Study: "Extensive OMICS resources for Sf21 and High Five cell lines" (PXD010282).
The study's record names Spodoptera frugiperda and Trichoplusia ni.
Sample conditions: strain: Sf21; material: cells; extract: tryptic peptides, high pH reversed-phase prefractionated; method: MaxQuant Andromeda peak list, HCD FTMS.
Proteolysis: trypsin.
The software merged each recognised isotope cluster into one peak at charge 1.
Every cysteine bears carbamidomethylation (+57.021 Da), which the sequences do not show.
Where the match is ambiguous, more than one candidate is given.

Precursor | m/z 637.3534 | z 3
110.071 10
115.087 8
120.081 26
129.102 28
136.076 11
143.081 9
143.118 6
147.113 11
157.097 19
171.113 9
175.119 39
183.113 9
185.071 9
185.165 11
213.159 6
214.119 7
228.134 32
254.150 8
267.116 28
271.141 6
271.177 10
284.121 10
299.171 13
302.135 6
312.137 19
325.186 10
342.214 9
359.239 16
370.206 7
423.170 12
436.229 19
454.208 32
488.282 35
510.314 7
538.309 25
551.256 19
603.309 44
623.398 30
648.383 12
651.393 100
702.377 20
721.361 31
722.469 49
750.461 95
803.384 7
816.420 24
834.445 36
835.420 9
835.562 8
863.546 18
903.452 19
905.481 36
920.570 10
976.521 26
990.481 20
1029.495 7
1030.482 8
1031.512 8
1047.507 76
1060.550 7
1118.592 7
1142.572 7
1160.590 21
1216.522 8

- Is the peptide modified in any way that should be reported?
  None.

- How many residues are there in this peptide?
  19 residues.

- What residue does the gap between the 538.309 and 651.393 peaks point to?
  The peaks are 113.084 apart, matching leucine or isoleucine (L/I) with residue mass 113.084.

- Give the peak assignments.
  {"y1": 175.119, "y3": 359.239, "y4": 488.282, "y5": 603.309, "y6": 702.377, "y7": 816.420, "y8": 903.452, "y9": 990.481, "y10": 1047.507, "y11": 1160.590, "b6": 538.309, "b7": 651.393, "b8": 750.461, "b9": 863.546, "b10": 920.570, "y2-NH3": 271.177, "y3-NH3": 342.214, "y10-H2O": 1029.495, "y10-NH3": 1030.482, "y11-H2O": 1142.572, "a6": 510.314, "a7": 623.398, "a8": 722.469, "GL-CO internal": 143.118, "GL internal": 171.113, "LV-CO internal": 185.165, "LV internal": 213.159, "NV internal": 214.119, "GGL internal": 228.134, "PGGL internal": 325.186}

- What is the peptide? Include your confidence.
  GRPGGLLVLGSSNVDEALR
Confidence: 99%

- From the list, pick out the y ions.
  y1, y3, y4, y5, y6, y7, y8, y9, y10 and y11.

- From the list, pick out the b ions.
  b6, b7, b8, b9 and b10.